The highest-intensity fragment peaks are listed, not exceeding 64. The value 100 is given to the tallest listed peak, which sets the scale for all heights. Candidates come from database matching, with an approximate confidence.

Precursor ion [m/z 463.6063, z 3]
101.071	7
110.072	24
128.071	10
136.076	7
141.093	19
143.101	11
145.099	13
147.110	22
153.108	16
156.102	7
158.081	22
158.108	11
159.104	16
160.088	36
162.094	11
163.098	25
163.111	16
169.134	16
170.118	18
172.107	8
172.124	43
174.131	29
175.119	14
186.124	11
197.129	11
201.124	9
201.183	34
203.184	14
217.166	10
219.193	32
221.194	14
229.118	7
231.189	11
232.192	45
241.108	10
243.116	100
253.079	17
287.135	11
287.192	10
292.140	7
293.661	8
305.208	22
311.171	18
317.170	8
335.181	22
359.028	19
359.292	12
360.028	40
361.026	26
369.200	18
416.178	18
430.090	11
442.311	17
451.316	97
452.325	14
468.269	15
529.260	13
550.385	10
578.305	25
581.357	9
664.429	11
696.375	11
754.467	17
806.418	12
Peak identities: 451.32 [y1 +K(+304.21)]; 550.39 [y2 +V]; 664.43 [y3 +N]; 287.14 [b3 +TGQ]; 416.18 [b4 +E]; 529.26 [b5 +I]; 101.07 [imm. Q]
Proposed sequence: TGQEIPVNVK(+304.21)
Assignment confidence: fairly confident
Alternative assignments: none in contention
Formula: C54[13C]7H105N16[15N]O19 | Mass error: -0.5 ppm | Intensity explained: 14% | Bonds covered: 6 of 9 | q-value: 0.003 | Stretches of unproven order: T1-Q3, P6-V7

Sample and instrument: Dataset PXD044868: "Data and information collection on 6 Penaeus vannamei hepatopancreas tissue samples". Sample organism: Penaeus vannamei. The sample: material: hepatopancreas; treatment: white spot syndrome virus infection; time: 12 h post infection. Digestion enzyme: trypsin. Acquisition was done on Q Exactive HF.